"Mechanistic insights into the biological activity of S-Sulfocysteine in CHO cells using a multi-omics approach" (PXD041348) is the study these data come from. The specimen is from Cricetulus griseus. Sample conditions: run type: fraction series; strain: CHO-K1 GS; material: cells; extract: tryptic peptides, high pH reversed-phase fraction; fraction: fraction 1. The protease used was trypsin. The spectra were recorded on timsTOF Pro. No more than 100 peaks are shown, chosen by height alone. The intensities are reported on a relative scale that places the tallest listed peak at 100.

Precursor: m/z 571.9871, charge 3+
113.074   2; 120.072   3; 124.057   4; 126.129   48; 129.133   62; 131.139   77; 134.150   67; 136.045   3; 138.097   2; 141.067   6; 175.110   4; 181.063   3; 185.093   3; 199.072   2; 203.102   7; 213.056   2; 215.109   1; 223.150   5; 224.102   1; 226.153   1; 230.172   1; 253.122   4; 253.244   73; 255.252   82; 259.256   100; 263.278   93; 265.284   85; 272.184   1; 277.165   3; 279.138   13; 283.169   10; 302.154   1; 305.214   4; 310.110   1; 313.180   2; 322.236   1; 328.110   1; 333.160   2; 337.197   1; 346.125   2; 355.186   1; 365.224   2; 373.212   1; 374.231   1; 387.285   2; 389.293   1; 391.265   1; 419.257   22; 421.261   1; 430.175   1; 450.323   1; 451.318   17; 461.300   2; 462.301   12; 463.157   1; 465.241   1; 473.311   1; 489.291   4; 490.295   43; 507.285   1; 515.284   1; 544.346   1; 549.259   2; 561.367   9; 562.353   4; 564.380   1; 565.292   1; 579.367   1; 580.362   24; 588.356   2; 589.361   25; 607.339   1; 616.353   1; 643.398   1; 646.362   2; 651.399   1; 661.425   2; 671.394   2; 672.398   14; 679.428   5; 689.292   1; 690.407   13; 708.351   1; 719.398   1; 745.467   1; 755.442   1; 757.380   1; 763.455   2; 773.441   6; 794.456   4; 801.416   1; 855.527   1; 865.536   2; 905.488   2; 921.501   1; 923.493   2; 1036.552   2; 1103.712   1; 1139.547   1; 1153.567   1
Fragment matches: 451.318 -> y1 +K[TMTpro], 580.362 -> y2 +E, 679.428 -> y3 +V, 794.456 -> y4 +D, 923.493 -> y5 +E, 419.257 -> b1 +[TMTpro]-N, 490.295 -> b2 +A, 589.361 -> b3 +V, 690.407 -> b4 +T, 562.353 -> y2-H2O, 661.425 -> y3-H2O, 905.488 -> y5-H2O, 672.398 -> b4-H2O, 773.441 -> b5-H2O, 391.265 -> a1, 462.301 -> a2, 561.367 -> a3, 328.110 -> TED-H2O internal, 346.125 -> TED internal, 305.214 -> intact tag, 126.129 -> reporter, 129.133 -> reporter, 131.139 -> reporter, 134.150 -> reporter
Rank 1: [TMTpro]-NAVTTEDVEK[TMTpro] (almost certain)
Mods: a TMTpro tag on the N-terminus and a TMTpro tag on K10
Molecular formula: C61[13C]14H126N14[15N]4O26
Calculated mass: 1712.9442 Da
Precursor error: -2.7 ppm
Explained intensity: 45%
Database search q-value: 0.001